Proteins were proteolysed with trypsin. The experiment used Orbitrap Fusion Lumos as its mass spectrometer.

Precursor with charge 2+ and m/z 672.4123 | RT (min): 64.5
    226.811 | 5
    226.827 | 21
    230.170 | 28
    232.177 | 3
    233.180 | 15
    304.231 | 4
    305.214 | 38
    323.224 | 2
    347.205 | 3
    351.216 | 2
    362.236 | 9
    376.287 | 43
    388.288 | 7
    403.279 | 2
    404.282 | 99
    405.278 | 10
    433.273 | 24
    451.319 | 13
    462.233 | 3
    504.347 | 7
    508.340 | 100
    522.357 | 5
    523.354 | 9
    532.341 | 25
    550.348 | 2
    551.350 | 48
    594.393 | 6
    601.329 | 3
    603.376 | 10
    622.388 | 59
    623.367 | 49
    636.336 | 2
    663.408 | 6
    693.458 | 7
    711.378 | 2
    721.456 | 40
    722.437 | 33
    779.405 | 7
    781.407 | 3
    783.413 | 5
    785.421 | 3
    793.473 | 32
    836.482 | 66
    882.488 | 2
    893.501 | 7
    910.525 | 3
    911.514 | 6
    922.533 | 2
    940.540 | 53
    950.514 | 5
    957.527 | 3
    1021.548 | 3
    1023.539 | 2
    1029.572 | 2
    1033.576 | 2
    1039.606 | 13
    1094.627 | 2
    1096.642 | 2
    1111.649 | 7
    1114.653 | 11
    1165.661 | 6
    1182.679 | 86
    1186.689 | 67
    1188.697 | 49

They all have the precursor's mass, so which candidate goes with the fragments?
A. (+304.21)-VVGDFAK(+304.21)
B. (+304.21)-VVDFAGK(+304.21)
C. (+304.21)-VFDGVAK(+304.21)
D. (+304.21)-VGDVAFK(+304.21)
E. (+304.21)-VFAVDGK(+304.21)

E, i.e. (+304.21)-VFAVDGK(+304.21).

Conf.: 0.99
Fragment matches:
305.214  intact tag
376.287  a1
404.282  b1
451.319  y1
508.340  y2
523.354  a2
551.350  b2
594.393  a3
622.388  b3
623.367  y3
663.408  parent-H2O++
693.458  a4
721.456  b4
722.437  y4
793.473  y5
836.482  b5
893.501  b6
922.533  y6-H2O
940.540  y6